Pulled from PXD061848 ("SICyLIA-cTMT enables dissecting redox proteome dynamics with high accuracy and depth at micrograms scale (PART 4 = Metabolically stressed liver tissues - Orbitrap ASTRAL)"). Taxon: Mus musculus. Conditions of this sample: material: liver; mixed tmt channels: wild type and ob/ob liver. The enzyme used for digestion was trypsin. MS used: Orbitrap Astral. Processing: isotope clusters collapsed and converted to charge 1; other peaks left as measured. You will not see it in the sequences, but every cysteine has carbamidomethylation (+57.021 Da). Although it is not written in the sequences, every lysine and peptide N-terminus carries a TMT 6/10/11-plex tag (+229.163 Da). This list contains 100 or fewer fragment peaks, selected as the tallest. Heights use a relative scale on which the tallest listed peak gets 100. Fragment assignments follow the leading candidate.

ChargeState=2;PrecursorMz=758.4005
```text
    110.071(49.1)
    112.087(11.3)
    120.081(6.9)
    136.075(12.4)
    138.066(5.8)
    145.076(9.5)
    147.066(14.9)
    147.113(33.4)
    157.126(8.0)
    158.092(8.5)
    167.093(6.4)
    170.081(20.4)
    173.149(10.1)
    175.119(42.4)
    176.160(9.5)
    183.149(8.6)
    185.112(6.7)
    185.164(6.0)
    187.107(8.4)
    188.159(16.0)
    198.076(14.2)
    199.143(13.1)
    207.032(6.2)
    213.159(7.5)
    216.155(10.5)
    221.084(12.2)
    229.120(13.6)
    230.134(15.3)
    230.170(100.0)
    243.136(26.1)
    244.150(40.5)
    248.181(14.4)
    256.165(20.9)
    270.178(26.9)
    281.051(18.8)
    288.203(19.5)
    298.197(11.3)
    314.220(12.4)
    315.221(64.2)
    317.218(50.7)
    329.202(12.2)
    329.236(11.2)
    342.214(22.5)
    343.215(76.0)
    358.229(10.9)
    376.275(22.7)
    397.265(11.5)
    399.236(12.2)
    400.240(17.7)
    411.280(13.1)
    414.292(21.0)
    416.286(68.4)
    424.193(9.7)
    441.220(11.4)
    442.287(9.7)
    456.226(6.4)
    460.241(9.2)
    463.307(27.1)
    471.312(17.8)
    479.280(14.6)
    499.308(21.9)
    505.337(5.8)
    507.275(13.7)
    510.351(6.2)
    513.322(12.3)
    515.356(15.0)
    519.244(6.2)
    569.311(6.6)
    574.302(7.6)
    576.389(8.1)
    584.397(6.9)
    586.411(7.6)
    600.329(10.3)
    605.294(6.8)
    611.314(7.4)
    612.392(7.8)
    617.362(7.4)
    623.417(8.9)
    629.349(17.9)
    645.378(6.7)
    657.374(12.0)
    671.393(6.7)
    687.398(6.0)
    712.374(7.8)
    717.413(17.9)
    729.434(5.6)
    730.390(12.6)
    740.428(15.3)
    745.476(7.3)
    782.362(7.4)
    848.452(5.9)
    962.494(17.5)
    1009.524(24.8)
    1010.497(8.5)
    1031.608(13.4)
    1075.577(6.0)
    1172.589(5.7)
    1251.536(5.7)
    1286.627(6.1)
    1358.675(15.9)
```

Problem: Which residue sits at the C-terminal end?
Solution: R, that is, arginine.

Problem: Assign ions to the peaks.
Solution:
110.071 imm(H)
112.087 imm(R-NH3)
136.075 imm(Y)
158.092 y_1-NH3
175.119 y_1
230.170 intact tag
424.193 y_3-NH3
441.220 y_3
479.280 a_2
507.275 b_2
717.413 b_4
782.362 y_6-NH3
848.452 b_5
962.494 b_6
1009.524 y_8
1075.577 b_7
1172.589 y_9

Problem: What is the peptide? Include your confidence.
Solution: NYPIMNLHER 0.99

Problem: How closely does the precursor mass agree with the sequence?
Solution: Calculation gives m/z 758.4006, hence an error of -0.1 ppm.